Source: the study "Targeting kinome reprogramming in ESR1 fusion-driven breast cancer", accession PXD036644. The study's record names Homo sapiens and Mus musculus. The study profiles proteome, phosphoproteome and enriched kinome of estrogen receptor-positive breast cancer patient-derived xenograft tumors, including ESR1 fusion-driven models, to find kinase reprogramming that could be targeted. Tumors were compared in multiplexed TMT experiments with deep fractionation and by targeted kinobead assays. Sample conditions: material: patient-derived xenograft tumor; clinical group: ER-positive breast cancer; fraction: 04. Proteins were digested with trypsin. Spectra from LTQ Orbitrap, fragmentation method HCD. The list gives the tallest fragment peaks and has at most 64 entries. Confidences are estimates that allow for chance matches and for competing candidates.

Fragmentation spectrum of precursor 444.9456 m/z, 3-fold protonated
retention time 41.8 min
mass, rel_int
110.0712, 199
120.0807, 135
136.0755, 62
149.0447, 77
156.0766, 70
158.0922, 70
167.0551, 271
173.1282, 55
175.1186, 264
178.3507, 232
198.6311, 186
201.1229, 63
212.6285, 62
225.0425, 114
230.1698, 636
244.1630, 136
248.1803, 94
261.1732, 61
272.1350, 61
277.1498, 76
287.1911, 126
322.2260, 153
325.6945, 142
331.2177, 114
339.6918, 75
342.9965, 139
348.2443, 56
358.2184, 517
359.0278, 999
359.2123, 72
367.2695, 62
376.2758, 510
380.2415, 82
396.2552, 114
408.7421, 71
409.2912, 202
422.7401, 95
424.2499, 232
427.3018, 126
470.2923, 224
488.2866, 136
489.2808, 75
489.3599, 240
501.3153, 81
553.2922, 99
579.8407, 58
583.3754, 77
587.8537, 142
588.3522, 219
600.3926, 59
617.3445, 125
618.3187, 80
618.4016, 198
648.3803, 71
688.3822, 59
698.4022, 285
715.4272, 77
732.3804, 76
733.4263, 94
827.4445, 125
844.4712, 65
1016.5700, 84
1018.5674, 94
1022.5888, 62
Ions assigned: y1+ (376.2758), y2+ (489.3599), y3+ (618.4016), y4+ (733.4263), b1+ (331.2177), b2++ (244.1630), b4+ (715.4272), b4++ (358.2184), b5+ (844.4712), b5++ (422.7401), y3-H2O+ (600.3926), b2-NH3+ (470.2923), b3-NH3+ (583.3754), b4-NH3+ (698.4022), b5-NH3+ (827.4445), cleaved tag (230.1698)
Likeliest peptide: [TMT6plex]-TRLDELK[TMT6plex] 98%
Modified residues: a TMT 6/10/11-plex tag on the N-terminus and a TMT 6/10/11-plex tag on K7
Intensity explained: 36%
Source protein: Nucleobindin-2 (Nucb2, P81117)
Location: 101-107
Measured neutral mass: 1331.815 Da
Order not shown by the fragments: none